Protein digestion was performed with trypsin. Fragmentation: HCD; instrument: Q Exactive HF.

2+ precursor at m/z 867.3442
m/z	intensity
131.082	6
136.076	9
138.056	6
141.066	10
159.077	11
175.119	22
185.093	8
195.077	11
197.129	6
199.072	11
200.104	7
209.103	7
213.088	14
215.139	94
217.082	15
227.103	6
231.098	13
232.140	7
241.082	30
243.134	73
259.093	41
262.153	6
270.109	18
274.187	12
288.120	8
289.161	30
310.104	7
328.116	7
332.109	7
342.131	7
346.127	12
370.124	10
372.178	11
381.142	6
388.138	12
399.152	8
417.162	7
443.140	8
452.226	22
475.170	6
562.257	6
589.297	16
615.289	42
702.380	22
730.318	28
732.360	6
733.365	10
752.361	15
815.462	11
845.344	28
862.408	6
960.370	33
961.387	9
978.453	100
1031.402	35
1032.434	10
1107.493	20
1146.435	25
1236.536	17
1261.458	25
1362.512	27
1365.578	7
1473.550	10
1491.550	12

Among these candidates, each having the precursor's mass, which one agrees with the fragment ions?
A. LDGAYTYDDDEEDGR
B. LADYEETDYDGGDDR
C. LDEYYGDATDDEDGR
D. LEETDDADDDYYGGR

Choice D, LEETDDADDDYYGGR.

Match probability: 0.99
Ion assignments: 136.076 [imm(Y)]; 175.119 [y1]; 199.072 [internal-TD-H2O]; 213.088 [internal-ET-H2O]; 215.139 [a2]; 217.082 [internal-TD]; 231.098 [internal-ET]; 232.140 [y2]; 241.082 [internal-EE-H2O]; 243.134 [b2]; 259.093 [internal-EE]; 289.161 [y3]; 328.116 [internal-ETD-H2O]; 332.109 [internal-TDD]; 346.127 [internal-ETD]; 372.178 [b3]; 452.226 [y4]; 475.170 [internal-EETD]; 615.289 [y5]; 730.318 [y6]; 845.344 [y7]; 960.370 [y8]; 1031.402 [y9]; 1146.435 [y10]; 1261.458 [y11]; 1362.512 [y12]; 1473.550 [y13-H2O]; 1491.550 [y13]